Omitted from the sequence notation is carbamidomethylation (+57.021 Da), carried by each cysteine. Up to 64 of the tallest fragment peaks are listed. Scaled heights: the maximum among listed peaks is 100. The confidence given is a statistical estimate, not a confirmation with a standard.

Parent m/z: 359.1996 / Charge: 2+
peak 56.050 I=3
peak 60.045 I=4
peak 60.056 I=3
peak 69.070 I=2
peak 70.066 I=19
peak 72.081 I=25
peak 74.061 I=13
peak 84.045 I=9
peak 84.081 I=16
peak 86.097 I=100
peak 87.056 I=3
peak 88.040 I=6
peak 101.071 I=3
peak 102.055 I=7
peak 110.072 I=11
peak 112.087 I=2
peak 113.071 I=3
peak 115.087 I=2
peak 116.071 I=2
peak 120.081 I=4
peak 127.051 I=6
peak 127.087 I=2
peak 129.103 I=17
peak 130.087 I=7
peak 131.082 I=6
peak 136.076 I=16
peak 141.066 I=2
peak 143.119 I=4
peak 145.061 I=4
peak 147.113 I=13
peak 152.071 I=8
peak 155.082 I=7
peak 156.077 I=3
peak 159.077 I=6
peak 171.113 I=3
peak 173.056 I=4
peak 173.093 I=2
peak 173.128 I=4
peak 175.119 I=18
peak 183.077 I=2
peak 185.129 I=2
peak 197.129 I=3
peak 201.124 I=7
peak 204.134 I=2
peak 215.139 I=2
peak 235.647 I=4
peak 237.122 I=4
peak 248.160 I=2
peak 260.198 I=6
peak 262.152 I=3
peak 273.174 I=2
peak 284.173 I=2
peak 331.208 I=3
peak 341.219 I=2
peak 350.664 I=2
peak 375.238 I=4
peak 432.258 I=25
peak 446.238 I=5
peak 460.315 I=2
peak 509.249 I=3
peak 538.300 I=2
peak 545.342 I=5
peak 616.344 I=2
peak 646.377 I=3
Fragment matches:
147.113: y1
446.238: y4
616.344: y6
159.077: b2
129.103: y1-H2O
130.087: y1-NH3
141.066: b2-H2O
74.061: a1
131.082: a2
84.045: immonium Q-NH3
84.081: immonium K-NH3
86.097: immonium L/I
87.056: immonium N
101.071: immonium Q
First choice: TGLGQNK - 0.55 or GDIGLSR - 0.20

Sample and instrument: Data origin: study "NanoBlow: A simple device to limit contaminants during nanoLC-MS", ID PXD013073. Organism: Mus musculus. Recorded for this sample: material: brain tryptic digest; dose: 100 ng peptide injected. Proteins were digested with trypsin. Acquired on Q Exactive with HCD.